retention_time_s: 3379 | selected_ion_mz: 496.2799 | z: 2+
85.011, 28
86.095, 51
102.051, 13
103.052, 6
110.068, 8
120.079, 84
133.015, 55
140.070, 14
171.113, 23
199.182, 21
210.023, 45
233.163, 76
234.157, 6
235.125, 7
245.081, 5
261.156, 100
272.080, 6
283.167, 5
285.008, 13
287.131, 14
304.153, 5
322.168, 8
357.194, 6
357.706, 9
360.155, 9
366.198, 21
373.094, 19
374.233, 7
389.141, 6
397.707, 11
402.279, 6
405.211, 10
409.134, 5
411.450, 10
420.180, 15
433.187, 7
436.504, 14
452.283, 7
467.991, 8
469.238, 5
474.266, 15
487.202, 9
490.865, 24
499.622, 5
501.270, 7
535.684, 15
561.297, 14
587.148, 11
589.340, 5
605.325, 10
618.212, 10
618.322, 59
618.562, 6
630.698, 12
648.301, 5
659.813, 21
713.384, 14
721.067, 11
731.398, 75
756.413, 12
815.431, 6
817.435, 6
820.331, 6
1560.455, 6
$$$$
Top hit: FLIGSVAER
Match probability: 0.99
Also possible: none
Calculated monoisotopic mass: 990.5498 Da | Share of listed intensity explained: 49% | Neutral mass: 990.545 Da
Marked peaks: 86.095: Imm-L/I | 120.079: Imm-F | 171.113: int. IG | 233.163: a2 | 261.156: b2 | 287.131: y2-NH3 | 357.194: y3-H2O | 366.198: y7 2+ | 474.266: y4 | 561.297: y5 | 618.322: y6 | 713.384: y7-H2O | 731.398: y7 | 817.435: b8

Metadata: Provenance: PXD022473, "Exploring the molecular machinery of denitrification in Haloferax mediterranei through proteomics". Taxonomy: Haloferax mediterranei ATCC 33500. Conditions of this sample: strain: R-4 (ATCC 33500); material: membrane fraction (detergent micelles); genotype: wild type; treatment: anaerobic with 50 mM nitrate (denitrifying); time: 6 days anaerobic incubation; medium: 20% salt water with 0.5% yeast extract; extract: Triton X-100 solubilised membrane proteins; method: reversed-phase peptide LC, positive ESI QTOF, Auto MS/MS. The protease used was trypsin. Fragmented by CID.